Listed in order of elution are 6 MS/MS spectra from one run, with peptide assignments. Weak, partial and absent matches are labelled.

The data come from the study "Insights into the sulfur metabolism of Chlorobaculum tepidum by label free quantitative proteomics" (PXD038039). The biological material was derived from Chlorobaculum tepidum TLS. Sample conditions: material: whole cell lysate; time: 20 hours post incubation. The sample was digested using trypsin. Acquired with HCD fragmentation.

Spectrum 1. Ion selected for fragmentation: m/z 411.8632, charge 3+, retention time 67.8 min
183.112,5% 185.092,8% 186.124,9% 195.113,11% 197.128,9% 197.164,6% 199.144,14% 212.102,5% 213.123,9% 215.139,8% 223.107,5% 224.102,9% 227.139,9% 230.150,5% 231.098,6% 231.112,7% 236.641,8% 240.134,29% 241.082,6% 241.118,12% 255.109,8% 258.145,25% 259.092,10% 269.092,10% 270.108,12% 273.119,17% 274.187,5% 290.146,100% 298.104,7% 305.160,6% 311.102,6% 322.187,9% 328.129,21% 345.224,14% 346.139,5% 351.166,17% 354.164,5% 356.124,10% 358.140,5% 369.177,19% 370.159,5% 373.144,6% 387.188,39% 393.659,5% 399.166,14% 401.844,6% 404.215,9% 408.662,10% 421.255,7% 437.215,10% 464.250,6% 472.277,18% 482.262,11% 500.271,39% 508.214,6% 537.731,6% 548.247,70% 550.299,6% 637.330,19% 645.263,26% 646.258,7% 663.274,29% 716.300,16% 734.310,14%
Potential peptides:
- KEEIADE(-18.01)FDR 0.75
- KEEIAD(-18.01)EFDR 0.10
Annotation (top candidate):
| m/z | ion |
|---|---|
| 185.092 | b(3)-H2O++ |
| 230.150 | a(2) |
| 231.098 | internal EE-CO |
| 240.134 | b(2)-H2O |
| 241.082 | internal EE-H2O |
| 241.118 | b(2)-NH3 |
| 258.145 | b(2) |
| 259.092 | internal EE |
| 273.119 | y(2)-NH3 |
| 290.146 | y(2) |
| 298.104 | internal ADE(-18.01) |
| 369.177 | b(3)-H2O |
| 370.159 | b(3)-NH3 |
| 387.188 | b(3) |
| 437.215 | y(3) |
| 472.277 | a(4) |
| 482.262 | b(4)-H2O |
| 500.271 | b(4) |
| 548.247 | y(4) |
| 645.263 | y(5)-H2O |
| 663.274 | y(5) |
| 716.300 | y(6)-H2O |
| 734.310 | y(6) |

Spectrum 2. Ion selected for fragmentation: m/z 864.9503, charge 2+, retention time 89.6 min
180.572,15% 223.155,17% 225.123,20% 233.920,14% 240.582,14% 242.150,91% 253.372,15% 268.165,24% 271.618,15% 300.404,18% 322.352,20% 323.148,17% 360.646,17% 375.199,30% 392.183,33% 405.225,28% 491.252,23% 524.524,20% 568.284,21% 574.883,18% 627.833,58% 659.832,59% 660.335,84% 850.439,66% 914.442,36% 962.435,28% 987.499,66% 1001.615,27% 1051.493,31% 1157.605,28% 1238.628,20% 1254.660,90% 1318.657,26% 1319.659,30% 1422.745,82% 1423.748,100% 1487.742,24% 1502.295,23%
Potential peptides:
- IQPAPGLHYNTTM(+15.99)LR as its M+1 isotope 0.90
Chemical formula: C76H122N22O22S | Matched intensity: 64%
Annotation:
| m/z | ion |
|---|---|
| 225.123 | b(2)-NH3 |
| 242.150 | b(2) |
| 627.833 | y(11)-CH4SO++ |
| 659.832 | y(11)++ |
| 660.335 | y(11)++ M+1 |
| 850.439 | y(7)-CH4SO |
| 914.442 | y(7) |
| 987.499 | y(8)-CH4SO |
| 1051.493 | y(8) |
| 1157.605 | y(10)-CH4SO |
| 1254.660 | y(11)-CH4SO |
| 1318.657 | y(11) |
| 1319.659 | y(11) M+1 |
| 1422.745 | y(13)-CH4SO |
| 1423.748 | y(13)-CH4SO M+1 |

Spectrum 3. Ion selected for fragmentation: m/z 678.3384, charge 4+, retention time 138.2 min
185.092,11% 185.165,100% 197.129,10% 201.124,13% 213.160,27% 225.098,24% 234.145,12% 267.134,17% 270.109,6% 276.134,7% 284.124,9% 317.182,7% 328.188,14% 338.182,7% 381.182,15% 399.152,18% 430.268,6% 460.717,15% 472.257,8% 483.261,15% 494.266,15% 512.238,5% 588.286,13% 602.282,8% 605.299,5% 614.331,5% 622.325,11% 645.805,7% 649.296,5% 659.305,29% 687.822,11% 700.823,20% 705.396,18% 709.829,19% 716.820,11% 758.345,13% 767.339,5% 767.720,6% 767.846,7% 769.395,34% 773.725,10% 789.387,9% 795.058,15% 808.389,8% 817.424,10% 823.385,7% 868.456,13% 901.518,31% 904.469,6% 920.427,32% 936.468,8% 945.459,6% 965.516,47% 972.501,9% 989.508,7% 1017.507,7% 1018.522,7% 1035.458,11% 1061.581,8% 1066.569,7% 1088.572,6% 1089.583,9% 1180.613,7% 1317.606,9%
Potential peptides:
- VIDPGEDLHRDPWNTPVFQIM(+15.99)SK 0.99
Chemical formula: C121H184N32O37S | Error: +0.9 ppm | Matched intensity: 53%
Annotation:
| m/z | ion |
|---|---|
| 185.165 | a(2) |
| 213.160 | b(2) |
| 234.145 | y(2) |
| 270.109 | internal DPG |
| 284.124 | internal PGE |
| 317.182 | y(3)-CH4SO |
| 328.188 | b(3) |
| 381.182 | y(3) |
| 399.152 | internal DPGE |
| 430.268 | y(4)-CH4SO |
| 472.257 | internal PVFQ |
| 483.261 | y(8)++ |
| 494.266 | y(4) |
| 512.238 | internal PGEDL |
| 605.299 | y(5)-NH3 |
| 622.325 | y(5) |
| 649.296 | internal PGEDLH |
| 705.396 | y(6)-CH4SO |
| 769.395 | y(6) |
| 795.058 | y(20)+++ |
| 868.456 | y(7) |
| 901.518 | y(8)-CH4SO |
| 904.469 | y(15)-CH4SO++ |
| 936.468 | y(15)++ |
| 965.516 | y(8) |
| 1066.569 | y(9) |
| 1180.613 | y(10) |

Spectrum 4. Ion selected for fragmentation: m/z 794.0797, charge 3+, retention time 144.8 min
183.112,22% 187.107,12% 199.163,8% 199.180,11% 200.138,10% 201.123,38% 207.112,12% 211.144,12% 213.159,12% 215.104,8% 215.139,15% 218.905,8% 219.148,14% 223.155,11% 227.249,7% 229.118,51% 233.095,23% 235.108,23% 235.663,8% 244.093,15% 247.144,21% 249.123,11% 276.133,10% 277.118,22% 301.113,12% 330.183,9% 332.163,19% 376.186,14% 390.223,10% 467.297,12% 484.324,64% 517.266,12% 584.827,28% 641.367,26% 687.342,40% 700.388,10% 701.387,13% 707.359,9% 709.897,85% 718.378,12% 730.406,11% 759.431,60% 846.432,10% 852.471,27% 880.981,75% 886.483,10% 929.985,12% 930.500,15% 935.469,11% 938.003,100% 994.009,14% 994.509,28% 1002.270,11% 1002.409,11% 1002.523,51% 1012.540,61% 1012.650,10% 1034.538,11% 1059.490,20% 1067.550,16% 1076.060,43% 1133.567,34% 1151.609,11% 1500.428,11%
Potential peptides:
- LDFENGWVHLRPSNTEPIVR as its M+1 isotope 0.99
Chemical formula: C107H163N31O31 | Matched intensity: 66%
Annotation:
| m/z | ion |
|---|---|
| 201.123 | a(2) |
| 211.144 | internal PI |
| 213.159 | internal IV |
| 229.118 | b(2) |
| 244.093 | internal EN |
| 249.123 | internal FE-CO |
| 277.118 | internal FE |
| 301.113 | internal ENG |
| 376.186 | b(3) |
| 467.297 | y(4)-NH3 |
| 484.324 | y(4) |
| 584.827 | y(10)++ |
| 641.367 | y(11)++ |
| 701.387 | y(12)-NH3++ |
| 709.897 | y(12)++ |
| 759.431 | y(13)++ |
| 852.471 | y(14)++ |
| 880.981 | y(15)++ |
| 938.003 | y(16)++ |
| 994.009 | y(17)-NH3++ |
| 994.509 | y(17)-NH3++ M+1 |
| 1002.523 | y(17)++ |
| 1012.540 | y(9) |
| 1067.550 | y(18)-NH3++ |
| 1076.060 | y(18)++ |
| 1133.567 | y(19)++ |
| 1151.609 | y(10)-NH3 |

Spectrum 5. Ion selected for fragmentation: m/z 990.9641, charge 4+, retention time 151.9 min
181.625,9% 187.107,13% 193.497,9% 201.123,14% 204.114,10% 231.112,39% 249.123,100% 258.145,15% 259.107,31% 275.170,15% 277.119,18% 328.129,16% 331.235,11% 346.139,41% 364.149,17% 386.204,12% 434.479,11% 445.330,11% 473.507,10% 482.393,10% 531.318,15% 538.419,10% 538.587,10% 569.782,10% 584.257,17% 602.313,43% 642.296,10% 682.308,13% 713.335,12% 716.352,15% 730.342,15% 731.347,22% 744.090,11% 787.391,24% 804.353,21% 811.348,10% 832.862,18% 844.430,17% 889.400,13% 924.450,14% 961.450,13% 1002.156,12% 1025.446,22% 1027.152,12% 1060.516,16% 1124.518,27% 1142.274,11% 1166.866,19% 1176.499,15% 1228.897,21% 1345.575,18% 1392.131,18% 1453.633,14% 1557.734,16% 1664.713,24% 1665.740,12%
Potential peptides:
- EFSVSSNMWRPEELDIVYLGHQESDSHANPTEQK as its M+1 isotope 0.85
- another sequence or form 0.15
Chemical formula: C171H255N47O60S | Matched intensity: 45%
Annotation:
| m/z | ion |
|---|---|
| 187.107 | internal SV |
| 249.123 | a(2) |
| 258.145 | y(2)-NH3 |
| 259.107 | b(2)-H2O |
| 275.170 | y(2) |
| 277.119 | b(2) |
| 346.139 | b(3)-H2O |
| 364.149 | b(3) |
| 386.204 | y(3)-H2O |
| 584.257 | internal PEELD |
| 602.313 | y(5) |
| 716.352 | y(6) |
| 787.391 | y(7) |
| 804.353 | y(14)++ |
| 832.862 | y(15)++ |
| 889.400 | y(16)++ |
| 924.450 | y(8) |
| 1664.713 | y(15) |

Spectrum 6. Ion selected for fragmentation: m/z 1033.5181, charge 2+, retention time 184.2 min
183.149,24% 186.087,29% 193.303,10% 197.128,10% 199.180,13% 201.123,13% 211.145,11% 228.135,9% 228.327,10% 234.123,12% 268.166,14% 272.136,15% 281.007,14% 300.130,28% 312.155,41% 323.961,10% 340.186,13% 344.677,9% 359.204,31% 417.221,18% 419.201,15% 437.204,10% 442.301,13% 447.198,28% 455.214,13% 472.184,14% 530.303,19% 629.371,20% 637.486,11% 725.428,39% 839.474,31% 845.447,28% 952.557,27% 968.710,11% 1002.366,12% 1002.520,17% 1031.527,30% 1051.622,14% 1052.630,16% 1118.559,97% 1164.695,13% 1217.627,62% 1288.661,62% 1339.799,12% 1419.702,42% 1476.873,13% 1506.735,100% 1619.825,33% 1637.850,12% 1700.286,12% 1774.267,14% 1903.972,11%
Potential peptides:
- NANFLSMAVSWSEVIGANR 0.90
Chemical formula: C90H140N26O28S | Error: +8.0 ppm | Matched intensity: 54%
Annotation:
| m/z | ion |
|---|---|
| 186.087 | b(2) |
| 201.123 | internal LS |
| 272.136 | a(3) |
| 300.130 | b(3) |
| 417.221 | y(4) |
| 419.201 | a(4) |
| 447.198 | b(4) |
| 530.303 | y(5) |
| 629.371 | y(6) |
| 845.447 | y(8) |
| 1031.527 | y(9) |
| 1118.559 | y(10) |
| 1217.627 | y(11) |
| 1288.661 | y(12) |
| 1419.702 | y(13) |
| 1506.735 | y(14) |
| 1619.825 | y(15) |